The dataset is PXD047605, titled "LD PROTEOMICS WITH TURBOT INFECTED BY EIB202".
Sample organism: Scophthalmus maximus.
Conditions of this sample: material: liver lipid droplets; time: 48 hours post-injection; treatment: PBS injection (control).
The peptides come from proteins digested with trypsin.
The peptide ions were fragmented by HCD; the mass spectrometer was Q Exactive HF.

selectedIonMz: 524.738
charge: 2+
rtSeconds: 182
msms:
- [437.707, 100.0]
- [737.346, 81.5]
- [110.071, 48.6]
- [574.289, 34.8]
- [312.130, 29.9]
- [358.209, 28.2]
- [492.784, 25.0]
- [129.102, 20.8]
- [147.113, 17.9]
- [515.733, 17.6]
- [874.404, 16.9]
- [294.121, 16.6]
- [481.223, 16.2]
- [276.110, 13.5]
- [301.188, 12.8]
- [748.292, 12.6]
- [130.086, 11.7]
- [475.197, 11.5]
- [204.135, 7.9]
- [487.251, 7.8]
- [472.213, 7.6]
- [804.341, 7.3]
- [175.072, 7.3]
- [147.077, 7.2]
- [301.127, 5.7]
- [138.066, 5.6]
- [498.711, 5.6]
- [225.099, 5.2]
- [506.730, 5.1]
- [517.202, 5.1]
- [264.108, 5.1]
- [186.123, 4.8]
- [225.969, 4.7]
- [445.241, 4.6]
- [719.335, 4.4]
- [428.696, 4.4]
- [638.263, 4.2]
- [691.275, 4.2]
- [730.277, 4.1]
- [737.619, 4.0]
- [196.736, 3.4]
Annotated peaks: 147.113 is y1 +K, 204.135 is y2 +G, 301.188 is y3 +P, 358.209 is y4 +G, 487.251 is y5 +E, 574.289 is y6 +S, 737.346 is y7 +Y, 874.404 is y8 +H, 437.707 is y8(2+), 481.223 is y9(2+) +S, 175.072 is b2 +SS, 312.130 is b3 +H, 475.197 is b4 +Y, 691.275 is b6 +SE, 748.292 is b7 +G, 129.102 is y1-18, 130.086 is y1-17, 186.123 is y2-18, 719.335 is y7-18, 428.696 is y8-18(2+), 472.213 is y9-18(2+), 294.121 is b3-18, 730.277 is b7-18, 147.077 is a2, 515.733 is prec-18(2+), 225.099 is SH internal, 301.127 is HY internal, 517.202 is HYSE internal, 110.071 is immonium H
Leading candidate: SSHYSEGPGK - confident, 99%
Molecular formula: C44H65N13O17; Calculated mass: 1047.4621 Da; Share of listed intensity explained: 86%; Cleavages seen: 9 of 9; Order taken from the database: none